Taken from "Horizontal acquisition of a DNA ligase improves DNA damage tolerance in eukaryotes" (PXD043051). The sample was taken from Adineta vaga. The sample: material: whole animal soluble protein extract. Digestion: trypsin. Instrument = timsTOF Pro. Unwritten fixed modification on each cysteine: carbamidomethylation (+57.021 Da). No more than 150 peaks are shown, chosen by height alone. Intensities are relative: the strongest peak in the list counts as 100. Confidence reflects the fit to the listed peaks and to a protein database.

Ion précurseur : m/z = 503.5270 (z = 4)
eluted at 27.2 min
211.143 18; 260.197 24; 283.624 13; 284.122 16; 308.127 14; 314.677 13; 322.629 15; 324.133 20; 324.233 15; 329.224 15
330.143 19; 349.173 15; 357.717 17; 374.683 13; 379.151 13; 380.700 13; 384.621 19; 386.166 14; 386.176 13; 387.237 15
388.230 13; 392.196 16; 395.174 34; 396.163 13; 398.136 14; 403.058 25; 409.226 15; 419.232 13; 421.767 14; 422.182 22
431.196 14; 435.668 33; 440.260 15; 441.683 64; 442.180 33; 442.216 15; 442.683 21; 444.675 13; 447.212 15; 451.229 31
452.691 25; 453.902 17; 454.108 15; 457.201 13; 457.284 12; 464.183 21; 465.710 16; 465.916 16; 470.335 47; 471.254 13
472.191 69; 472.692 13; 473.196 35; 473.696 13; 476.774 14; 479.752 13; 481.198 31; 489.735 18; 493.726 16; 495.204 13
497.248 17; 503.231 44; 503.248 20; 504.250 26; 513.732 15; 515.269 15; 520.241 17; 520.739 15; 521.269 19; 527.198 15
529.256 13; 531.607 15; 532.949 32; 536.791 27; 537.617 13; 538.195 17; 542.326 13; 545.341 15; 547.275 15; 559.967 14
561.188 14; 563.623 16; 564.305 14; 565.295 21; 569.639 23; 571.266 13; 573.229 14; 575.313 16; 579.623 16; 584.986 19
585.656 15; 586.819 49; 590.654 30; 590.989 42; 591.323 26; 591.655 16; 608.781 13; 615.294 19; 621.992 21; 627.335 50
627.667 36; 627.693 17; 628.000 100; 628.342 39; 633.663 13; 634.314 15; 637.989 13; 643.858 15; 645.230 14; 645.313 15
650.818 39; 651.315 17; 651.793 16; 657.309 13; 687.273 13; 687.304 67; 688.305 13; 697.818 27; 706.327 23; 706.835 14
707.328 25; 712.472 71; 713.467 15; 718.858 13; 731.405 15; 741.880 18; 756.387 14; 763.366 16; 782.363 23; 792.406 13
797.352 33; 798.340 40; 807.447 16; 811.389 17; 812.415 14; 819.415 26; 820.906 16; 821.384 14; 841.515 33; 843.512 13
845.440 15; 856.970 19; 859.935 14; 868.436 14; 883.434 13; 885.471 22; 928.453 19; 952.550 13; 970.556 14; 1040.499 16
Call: LQGDDRDKLEEGGKPLLK
Confidence: firm
Elemental formula: C86H147N25O30
Error: +2.1 ppm
Explained intensity: 15%
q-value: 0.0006
Residues whose order the peaks leave open: L1-Q2, D4-K8, P15-L16, L17-K18
Peak assignments:
m/z 260.197: y2
m/z 470.335: y4
m/z 476.774: y9-H2O^2+
m/z 521.269: b9^2+
m/z 542.326: y10^2+
m/z 590.654: y16^3+
m/z 590.989: y16^3+ 13C
m/z 591.323: y16^3+ 13C2
m/z 591.655: y16^3+ 13C3
m/z 707.328: b13^2+
m/z 712.472: y7
m/z 811.389: b15-NH3^2+
m/z 841.515: y8
m/z 856.970: y15^2+
m/z 885.471: y16^2+
m/z 928.453: b8
m/z 952.550: y9-H2O
m/z 970.556: y9